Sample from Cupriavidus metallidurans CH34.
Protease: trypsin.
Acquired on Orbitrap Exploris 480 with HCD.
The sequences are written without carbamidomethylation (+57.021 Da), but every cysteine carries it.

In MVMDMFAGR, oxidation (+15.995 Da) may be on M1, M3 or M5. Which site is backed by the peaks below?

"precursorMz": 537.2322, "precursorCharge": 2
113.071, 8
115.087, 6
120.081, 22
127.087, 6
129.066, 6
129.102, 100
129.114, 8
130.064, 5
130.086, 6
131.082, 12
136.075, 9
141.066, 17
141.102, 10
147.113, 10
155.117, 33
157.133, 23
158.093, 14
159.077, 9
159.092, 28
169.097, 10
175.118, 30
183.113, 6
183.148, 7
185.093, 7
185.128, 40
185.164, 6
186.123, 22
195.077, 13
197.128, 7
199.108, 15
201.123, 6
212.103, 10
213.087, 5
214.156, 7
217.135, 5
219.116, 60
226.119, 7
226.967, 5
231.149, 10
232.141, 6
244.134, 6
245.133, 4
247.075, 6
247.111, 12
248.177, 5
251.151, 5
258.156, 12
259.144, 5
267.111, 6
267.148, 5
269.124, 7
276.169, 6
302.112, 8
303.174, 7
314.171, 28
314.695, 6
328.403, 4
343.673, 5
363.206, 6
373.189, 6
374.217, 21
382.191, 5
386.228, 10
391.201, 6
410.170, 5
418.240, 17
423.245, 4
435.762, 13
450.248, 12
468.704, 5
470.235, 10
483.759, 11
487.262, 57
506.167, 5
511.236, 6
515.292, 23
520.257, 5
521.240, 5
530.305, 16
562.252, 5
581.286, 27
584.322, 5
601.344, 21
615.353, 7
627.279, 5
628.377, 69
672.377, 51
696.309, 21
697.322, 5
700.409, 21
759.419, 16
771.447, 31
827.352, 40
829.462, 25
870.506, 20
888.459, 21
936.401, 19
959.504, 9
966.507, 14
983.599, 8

The site of modification is M1; the peptide is M[Oxidation]VMDMFAGR. Take b2 at 247.111 and y7 at 827.352: this evidence fits M1 and not M3. A modification at M1 accounts for y5 at 581.286, y6 at 696.309 and y7 at 827.352, whereas one at M5 does not.

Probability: 0.99
What each peak is: 120.081 is immonium F; 129.114 is immonium R; 158.093 is y1-NH3; 175.118 is y1; 183.113 is b2-CH4SO; 219.116 is a2; 232.141 is y2; 247.111 is b2; 303.174 is y3; 450.248 is y4; 581.286 is y5; 696.309 is y6; 827.352 is y7
Further peaks fit a co-eluting peptide: LAEMPLVSGR/2 at m/z 536.79, with 185.128 is b2; 314.171 is b3; 418.240 is y4; 628.377 is y6; 759.419 is y7; 888.459 is y8